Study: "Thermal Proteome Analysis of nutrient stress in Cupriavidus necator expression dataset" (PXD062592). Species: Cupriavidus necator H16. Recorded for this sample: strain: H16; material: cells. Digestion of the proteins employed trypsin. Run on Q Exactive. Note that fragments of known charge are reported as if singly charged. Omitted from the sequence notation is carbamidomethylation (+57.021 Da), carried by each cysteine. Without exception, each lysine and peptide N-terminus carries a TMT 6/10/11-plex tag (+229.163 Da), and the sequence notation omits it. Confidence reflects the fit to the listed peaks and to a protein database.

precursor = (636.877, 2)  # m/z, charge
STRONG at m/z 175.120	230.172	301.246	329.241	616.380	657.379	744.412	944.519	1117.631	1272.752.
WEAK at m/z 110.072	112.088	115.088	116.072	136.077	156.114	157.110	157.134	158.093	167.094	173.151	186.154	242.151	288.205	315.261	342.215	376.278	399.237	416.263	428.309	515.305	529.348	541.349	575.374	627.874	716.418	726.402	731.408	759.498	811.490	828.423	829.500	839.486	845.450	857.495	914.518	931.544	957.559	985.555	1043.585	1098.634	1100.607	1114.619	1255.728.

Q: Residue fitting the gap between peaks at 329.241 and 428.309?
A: A gap of 99.068 fits valine (V), residue mass 99.068.

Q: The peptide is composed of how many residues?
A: 10 residues long.

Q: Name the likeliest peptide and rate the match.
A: VVNDSIGALR
Assignment confidence: 99%
Next best: none

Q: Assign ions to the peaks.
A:
imm(R-NH3) 112.088
y1-H2O 157.110
y1-NH3 158.093
y1 175.120
tag ion 230.172
int. IGA 242.151
y2 288.205
a1 301.246
b1 329.241
y3-NH3 342.215
y4-NH3 399.237
y4 416.263
b2 428.309
y5 529.348
y6 616.380
precursor-H2O^2+ 627.874
b4 657.379
a5 716.418
b5-H2O 726.402
y7 731.408
b5 744.412
y8-NH3 828.423
a6 829.500
b6-H2O 839.486
y8 845.450
b6 857.495
b7 914.518
y9 944.519
a8 957.559
b8 985.555
b9 1098.634
precursor 1272.752